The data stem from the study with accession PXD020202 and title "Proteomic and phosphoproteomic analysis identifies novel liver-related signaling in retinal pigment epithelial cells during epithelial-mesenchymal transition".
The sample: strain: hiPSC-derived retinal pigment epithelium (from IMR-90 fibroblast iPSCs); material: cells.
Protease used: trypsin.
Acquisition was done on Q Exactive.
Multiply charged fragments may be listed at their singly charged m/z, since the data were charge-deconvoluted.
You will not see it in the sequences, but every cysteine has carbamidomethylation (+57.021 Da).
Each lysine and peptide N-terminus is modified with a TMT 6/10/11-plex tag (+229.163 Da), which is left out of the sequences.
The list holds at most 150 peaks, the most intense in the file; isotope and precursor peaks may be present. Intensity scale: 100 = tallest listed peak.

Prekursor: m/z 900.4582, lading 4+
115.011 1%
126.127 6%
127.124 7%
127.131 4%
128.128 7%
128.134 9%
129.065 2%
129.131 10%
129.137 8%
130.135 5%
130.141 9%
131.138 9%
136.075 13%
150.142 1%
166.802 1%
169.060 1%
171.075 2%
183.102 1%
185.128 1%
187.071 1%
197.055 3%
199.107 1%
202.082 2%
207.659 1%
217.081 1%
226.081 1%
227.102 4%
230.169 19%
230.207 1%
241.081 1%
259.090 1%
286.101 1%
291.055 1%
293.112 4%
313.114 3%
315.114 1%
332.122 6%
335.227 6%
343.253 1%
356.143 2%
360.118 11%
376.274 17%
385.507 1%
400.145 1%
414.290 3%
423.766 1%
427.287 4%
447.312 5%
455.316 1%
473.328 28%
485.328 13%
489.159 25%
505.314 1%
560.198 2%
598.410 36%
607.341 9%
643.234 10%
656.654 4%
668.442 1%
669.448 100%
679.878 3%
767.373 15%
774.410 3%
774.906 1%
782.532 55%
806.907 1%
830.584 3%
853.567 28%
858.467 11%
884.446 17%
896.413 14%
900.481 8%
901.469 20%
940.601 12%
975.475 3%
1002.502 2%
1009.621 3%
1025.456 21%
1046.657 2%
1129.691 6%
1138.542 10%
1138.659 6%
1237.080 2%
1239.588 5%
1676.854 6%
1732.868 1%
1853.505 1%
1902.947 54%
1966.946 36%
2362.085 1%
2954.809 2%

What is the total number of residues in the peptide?
A total of 27 residues.

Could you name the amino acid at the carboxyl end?
K, that is, lysine.

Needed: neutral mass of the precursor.
3597.804 Da, calculated as (m/z − 1.00728) × 4.

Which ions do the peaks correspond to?
126.127 is reporter ion; 127.124 is reporter ion; 127.131 is reporter ion; 128.128 is reporter ion; 128.134 is reporter ion; 129.131 is reporter ion; 129.137 is reporter ion; 130.135 is reporter ion; 130.141 is reporter ion; 131.138 is reporter ion; 185.128 is internal AL; 199.107 is internal TP; 202.082 is internal NS; 217.081 is internal SE; 227.102 is internal PE; 230.169 is intact tag; 241.081 is internal EE-18; 259.090 is internal EE; 343.253 is b1; 356.143 is internal PEE; 376.274 is y1; 414.290 is b2; 455.316 is y2-18; 473.328 is y2; 485.328 is b3; 598.410 is b4; 669.448 is b5; 782.532 is b6; 830.584 is y3; 853.567 is b7; 940.601 is b8; 1009.621 is b9-18; 1046.657 is y5; 1129.691 is y6-64; 1138.659 is b10-18; 1676.854 is y10-64; 1902.947 is y12-64; 1966.946 is y12

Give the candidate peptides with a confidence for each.
- LAALALASSENSSSTPEECEEM[Oxidation]SEKPK - firm

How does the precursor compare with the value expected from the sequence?
Error in ppm: +1.1 (calculated m/z 900.4572).

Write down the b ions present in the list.
b1, b2, b3, b4, b5, b6, b7 and b8.

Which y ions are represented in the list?
y1, y2, y3, y5 and y12.

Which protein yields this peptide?
Nucleolar protein 56 (NOP56, O00567), residues 454 to 480.